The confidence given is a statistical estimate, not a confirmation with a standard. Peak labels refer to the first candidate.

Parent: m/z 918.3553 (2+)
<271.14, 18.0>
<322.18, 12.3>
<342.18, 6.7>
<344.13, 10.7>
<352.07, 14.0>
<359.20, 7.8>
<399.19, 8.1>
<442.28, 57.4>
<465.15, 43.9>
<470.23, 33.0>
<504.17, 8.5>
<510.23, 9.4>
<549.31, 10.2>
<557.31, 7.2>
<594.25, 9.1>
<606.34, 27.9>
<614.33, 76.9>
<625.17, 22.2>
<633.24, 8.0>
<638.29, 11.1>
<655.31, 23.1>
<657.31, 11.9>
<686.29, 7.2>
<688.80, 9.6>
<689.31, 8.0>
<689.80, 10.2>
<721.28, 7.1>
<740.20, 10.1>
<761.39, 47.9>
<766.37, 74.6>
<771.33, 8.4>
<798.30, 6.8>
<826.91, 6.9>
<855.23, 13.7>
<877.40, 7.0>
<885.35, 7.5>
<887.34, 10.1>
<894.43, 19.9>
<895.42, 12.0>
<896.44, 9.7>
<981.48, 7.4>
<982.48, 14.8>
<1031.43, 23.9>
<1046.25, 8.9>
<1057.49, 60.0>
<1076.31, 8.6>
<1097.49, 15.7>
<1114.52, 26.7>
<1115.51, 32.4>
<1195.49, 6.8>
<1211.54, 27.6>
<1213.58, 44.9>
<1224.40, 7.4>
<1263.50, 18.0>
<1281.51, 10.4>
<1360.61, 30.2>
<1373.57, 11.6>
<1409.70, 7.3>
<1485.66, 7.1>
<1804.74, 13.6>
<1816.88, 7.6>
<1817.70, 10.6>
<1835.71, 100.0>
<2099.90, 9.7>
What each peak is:
y4 442.28
y5 557.31
y6 614.33
y7 761.39
y9 981.48
y11 1211.54
y12++ 686.29
b2 352.07
b3 465.15
b4 625.17
b5 740.20
b6 855.23
precursor 1835.71
int(LC(+57.02)DD) 504.17
Suggested sequence: C(+119.00)ELC(+57.02)DDGYFGDPLGR
Conf.: fairly high, 85%
Modifications: cysteinylation on C1 and carbamidomethylation on C4; Formula: C75H110N20O28S3; Share of listed intensity explained: 36%; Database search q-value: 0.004; Taxon: Homo sapiens; Neutral mass: 1834.696 Da; Stretches of unproven order: C1-E2, G7-Y8, P12-R15

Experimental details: The biological source of the sample is Homo sapiens. Proteins were subjected to digestion with trypsin. Acquisition was done on timsTOF Pro. Multiply charged fragments may be listed at their singly charged m/z, since the data were charge-deconvoluted.